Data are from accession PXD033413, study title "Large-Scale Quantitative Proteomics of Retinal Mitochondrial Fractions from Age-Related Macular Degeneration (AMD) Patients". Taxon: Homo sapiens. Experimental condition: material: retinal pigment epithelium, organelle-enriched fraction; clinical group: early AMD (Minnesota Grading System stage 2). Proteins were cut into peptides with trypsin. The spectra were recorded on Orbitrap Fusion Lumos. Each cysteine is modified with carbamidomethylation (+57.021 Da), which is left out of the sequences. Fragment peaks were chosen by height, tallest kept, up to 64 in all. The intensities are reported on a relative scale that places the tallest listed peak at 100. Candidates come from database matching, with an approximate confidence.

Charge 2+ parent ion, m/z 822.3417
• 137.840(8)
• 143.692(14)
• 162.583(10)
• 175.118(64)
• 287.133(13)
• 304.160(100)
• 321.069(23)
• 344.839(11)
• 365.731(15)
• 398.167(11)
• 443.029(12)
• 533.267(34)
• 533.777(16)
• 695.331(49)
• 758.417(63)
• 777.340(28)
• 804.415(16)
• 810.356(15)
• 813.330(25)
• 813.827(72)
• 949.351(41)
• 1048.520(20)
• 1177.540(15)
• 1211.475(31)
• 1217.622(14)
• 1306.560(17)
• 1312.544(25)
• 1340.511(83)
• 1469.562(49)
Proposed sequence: CCEEVRDYVEER
Probability correct: 0.99
Lower-ranked matches: -
Mass error: -1.6 ppm
Backbone bonds with an ion: 7 of 11
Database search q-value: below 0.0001
Precursor neutral mass: 1642.669 Da
Order not shown by the fragments: V5-R6, Y8-V9
Fragment matches:
• 137.840(8) [none]
• 143.692(14) [none]
• 162.583(10) [none]
• 175.118(64) [y(1)]
• 287.133(13) [y(2)-NH3]
• 304.160(100) [y(2)]
• 321.069(23) [b(2)]
• 344.839(11) [none]
• 365.731(15) [none]
• 398.167(11) [none]
• 443.029(12) [none]
• 533.267(34) [y(8)++]
• 533.777(16) [none]
• 695.331(49) [y(5)]
• 758.417(63) [none]
• 777.340(28) [none]
• 804.415(16) [none]
• 810.356(15) [y(6)]
• 813.330(25) [parent-H2O++]
• 813.827(72) [parent-NH3++]
• 949.351(41) [b(7)]
• 1048.520(20) [none]
• 1177.540(15) [y(9)-NH3]
• 1211.475(31) [b(9)]
• 1217.622(14) [none]
• 1306.560(17) [none]
• 1312.544(25) [none]
• 1340.511(83) [b(10)]
• 1469.562(49) [b(11)]